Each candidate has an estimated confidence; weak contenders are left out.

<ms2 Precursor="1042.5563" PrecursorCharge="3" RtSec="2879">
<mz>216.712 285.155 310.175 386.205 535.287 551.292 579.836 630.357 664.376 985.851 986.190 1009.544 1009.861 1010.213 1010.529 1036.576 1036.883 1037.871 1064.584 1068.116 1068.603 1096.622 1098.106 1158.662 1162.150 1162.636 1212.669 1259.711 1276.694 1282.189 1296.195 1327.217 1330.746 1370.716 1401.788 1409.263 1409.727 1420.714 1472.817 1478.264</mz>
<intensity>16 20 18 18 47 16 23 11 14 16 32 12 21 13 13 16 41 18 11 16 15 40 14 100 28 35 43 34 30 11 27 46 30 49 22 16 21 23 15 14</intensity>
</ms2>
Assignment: VANTSTQTMGPR[Dimethyl]PAAAAAAATPAVRTVPQYK, likely
Measured neutral mass: 3124.647 Da
Annotation: {"285.155": "b3", "310.175": "y2", "386.205": "b4", "535.287": "y4", "579.836": "y10^2", "630.357": "y11^2", "985.851": "y29^3", "986.190": "y29^3 M+1", "1036.883": "precursor-17^3", "1068.116": "y21^2", "1096.622": "y22^2", "1158.662": "y10", "1162.150": "y23^2", "1212.669": "y24^2", "1259.711": "y11", "1276.694": "y25^2", "1296.195": "b27^2", "1327.217": "y26^2", "1330.746": "y12", "1370.716": "y27^2", "1401.788": "y13", "1472.817": "y14", "1478.264": "y29^2"}

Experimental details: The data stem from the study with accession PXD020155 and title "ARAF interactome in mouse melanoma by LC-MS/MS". In terms of species, the sample is from Mus musculus. The sample: strain: NRAS-mutated mouse melanoma cells; material: cultured melanoma cells; medium: HAM F-12 with 10% fetal bovine serum; extract: anti-ARAF immunoprecipitation, on-bead tryptic digest. Protease: trypsin. Data were collected with HCD fragmentation on Q Exactive HF-X.